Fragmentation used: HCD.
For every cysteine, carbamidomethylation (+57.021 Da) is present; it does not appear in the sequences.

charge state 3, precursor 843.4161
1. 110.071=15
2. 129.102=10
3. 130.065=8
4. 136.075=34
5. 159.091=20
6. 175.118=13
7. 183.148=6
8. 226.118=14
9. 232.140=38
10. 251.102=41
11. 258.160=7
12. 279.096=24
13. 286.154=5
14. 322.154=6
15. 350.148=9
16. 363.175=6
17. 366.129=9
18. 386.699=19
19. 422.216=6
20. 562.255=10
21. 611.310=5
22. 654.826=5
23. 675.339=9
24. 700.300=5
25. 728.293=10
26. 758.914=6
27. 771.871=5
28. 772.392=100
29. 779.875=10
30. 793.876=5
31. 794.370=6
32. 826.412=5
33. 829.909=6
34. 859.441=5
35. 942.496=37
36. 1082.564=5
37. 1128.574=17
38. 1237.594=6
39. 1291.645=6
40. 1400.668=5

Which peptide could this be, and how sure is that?
DYSPQHPNKGLYWVAPLNTDGR
Conf.: 99%

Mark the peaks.
175.12: y1
232.14: y2
562.26: y5
675.34: y6
772.39: y7
386.70: y7²⁺
422.22: y8²⁺
942.50: y9
1128.57: y10
1291.65: y11
279.10: b2
366.13: b3
728.29: b6
1237.59: b11
793.88: b13²⁺
251.10: a2
700.30: a6
226.12: int(PQ)
258.16: int(WV-CO)
286.15: int(WV)
322.15: int(YW-CO)
350.15: int(YW)
363.18: int(PQH)
110.07: imm H
136.08: imm Y
159.09: imm W
794.37: b13²⁺ iso1